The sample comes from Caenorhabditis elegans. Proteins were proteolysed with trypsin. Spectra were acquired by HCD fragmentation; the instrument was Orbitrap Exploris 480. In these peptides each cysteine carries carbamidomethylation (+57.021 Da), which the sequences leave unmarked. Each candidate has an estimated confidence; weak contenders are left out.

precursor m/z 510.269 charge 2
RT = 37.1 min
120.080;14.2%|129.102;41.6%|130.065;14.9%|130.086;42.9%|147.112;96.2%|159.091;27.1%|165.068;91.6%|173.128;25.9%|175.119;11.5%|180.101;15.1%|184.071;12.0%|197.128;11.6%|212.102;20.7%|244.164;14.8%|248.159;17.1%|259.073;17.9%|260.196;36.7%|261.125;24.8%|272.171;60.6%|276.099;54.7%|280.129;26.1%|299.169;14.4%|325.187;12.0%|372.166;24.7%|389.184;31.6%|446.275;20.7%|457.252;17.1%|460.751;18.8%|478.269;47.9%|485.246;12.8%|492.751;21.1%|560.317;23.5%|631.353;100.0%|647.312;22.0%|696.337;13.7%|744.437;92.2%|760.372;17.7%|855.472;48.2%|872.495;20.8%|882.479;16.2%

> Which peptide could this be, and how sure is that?
M(ox)QLANWIK [0.99]

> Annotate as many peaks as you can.
- y1, 147.11
- y2, 260.20
- y3, 446.28
- y4, 560.32
- y5, 631.35
- y6, 744.44
- y7, 872.50
- b2, 276.10
- b3, 389.18
- y1-H2O, 129.10
- y1-NH3, 130.09
- y7-NH3, 855.47
- b2-CH4SO, 212.10
- b2-NH3, 259.07
- b3-CH4SO, 325.19
- parent-CH4SO++, 478.27
- LAN internal, 299.17
- ANW internal, 372.17
- LANW internal, 485.25
- imm. W, 159.09

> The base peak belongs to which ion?
It is y5 at m/z 631.353: the last 5 residues (ANWIK), charge 1+.

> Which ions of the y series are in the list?
y1, y2, y3, y4, y5, y6 and y7.

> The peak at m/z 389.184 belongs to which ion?
The peak at m/z 389.184 belongs to b3, i.e. the first 3 residues (MQL), charge 1+.